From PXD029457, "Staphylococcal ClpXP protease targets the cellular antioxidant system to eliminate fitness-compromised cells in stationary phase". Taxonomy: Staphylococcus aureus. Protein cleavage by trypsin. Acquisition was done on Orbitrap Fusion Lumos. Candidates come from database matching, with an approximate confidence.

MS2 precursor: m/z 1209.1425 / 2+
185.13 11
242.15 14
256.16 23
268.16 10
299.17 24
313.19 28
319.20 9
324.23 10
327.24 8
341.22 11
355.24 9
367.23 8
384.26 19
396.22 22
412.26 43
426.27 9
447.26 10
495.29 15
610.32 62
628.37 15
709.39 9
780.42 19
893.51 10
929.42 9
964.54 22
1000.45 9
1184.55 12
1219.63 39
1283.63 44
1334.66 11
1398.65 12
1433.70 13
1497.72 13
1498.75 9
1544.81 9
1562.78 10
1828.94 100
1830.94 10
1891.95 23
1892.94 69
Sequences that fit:
- AIAVGIPGIQVDGM[Oxidation]DALAVYQATK (99%)
Modified residues: oxidation on M14; Formula: C107H177N27O34S; Precursor mass error: +1.3 ppm; From protein: Pyruvate dehydrogenase E1 component subunit alpha (pdhA, P60089); Protein positions: 225-248; Organism: Staphylococcus aureus; Observed mass: 2416.270 Da; Order taken from the database: A1-I2, P7-Q10, G13-D15, A22-K24
Annotation:
m/z 185.13: b2
m/z 242.15: int. IQ
m/z 256.16: b3
m/z 268.16: int. GIP
m/z 299.17: int. GIQ
m/z 319.20: y3
m/z 327.24: a4
m/z 341.22: int. IQV
m/z 355.24: b4
m/z 367.23: int. VGIP
m/z 384.26: a5
m/z 396.22: int. PGIQ
m/z 412.26: b5
m/z 447.26: y4
m/z 495.29: int. PGIQV
m/z 610.32: y5
m/z 709.39: y6
m/z 780.42: y7
m/z 893.51: y8
m/z 964.54: y9
m/z 1219.63: y12-CH4SO
m/z 1283.63: y12
m/z 1334.66: y13-CH4SO
m/z 1398.65: y13
m/z 1497.72: y14
m/z 1828.94: y18-CH4SO
m/z 1892.94: y18